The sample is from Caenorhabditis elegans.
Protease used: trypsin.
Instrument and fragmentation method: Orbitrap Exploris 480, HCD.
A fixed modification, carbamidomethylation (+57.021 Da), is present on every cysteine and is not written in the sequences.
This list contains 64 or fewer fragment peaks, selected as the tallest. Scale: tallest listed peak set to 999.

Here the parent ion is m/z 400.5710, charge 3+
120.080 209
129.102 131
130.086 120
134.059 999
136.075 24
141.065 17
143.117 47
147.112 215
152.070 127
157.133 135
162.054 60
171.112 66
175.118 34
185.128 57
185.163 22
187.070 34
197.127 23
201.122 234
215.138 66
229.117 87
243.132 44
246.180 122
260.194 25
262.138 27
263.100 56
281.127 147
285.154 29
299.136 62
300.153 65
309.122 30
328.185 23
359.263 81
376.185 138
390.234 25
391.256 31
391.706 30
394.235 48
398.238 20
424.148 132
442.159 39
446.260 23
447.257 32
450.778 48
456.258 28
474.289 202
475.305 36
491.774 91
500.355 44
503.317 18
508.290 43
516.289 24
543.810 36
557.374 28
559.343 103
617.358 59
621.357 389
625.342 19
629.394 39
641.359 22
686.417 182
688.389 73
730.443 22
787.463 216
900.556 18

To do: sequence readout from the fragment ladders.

The precursor m/z of 400.5710 at charge 3+ translates to a neutral mass of 1198.691 Da.

From a start of water plus a proton (19.018), the y ions read from the C-terminal end:
y1 147.112: +128.094 = K
y2 262.138: +115.026 = D
y3 390.234: +128.096 = K
y4 503.317: +113.083 = L/I
y5 617.358: +114.041 = N
y6 730.443: +113.085 = L/I
y7 787.463: +57.020 = G
y8 900.556: +113.093 = L/I
Interval from the last y ion to the full peptide (MH+): 299.14 = a gap that this step does not resolve

Reading the b ions from the N-terminus, with a proton (1.007) as the start:
b2 185.128: +184.121 = a mass that would fit A + L/I
b3 300.153: +115.025 = D

Combined: (184.121 Da)DLGLNLKDK. These steps give only the mass of each gap. Any L could be I.

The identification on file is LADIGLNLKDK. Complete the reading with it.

- LA: calculated 184.121, observed 184.121
The peptide's calculated mass is 1198.692 Da.

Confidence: confident
Assigned peaks:
mz,ion
129.10,y1-H2O
130.09,y1-NH3
147.11,y1
157.13,a2
185.13,b2
262.14,y2
285.15,internal GLN
300.15,b3
390.23,y3
394.24,y7^2
398.24,internal IGLN
450.78,y8^2
503.32,y4
508.29,y9^2
543.81,y10^2
617.36,y5
730.44,y6
787.46,y7
900.56,y8